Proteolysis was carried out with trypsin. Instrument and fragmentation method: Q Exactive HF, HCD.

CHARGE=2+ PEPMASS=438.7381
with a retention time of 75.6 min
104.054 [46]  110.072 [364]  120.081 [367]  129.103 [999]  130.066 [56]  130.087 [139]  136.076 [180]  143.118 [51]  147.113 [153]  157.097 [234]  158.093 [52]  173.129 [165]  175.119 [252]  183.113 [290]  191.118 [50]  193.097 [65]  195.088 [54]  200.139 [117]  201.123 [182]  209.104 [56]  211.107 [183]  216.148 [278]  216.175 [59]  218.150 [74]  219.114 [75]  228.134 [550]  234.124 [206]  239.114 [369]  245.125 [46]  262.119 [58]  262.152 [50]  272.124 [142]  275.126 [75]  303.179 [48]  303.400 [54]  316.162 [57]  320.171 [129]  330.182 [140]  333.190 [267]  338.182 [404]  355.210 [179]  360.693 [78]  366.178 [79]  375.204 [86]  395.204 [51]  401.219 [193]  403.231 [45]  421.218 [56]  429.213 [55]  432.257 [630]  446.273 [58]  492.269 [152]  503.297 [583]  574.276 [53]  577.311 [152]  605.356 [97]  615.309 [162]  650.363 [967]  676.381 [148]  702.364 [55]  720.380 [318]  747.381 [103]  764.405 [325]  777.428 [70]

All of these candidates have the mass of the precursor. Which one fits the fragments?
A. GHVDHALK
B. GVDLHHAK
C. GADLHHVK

Final answer: B, GVDLHHAK.

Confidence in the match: confident, 99%
What each peak is: 110.072 [imm. H] | 129.103 [a2] | 130.087 [y1-NH3] | 147.113 [y1] | 157.097 [b2] | 200.139 [y2-H2O] | 201.123 [y2-NH3] | 218.150 [y2] | 272.124 [b3] | 303.179 [y5++] | 338.182 [y3-NH3] | 355.210 [y3] | 360.693 [y6++] | 366.178 [int(DLH)] | 401.219 [y7-H2O++] | 492.269 [y4] | 605.356 [y5] | 702.364 [y6-H2O] | 720.380 [y6]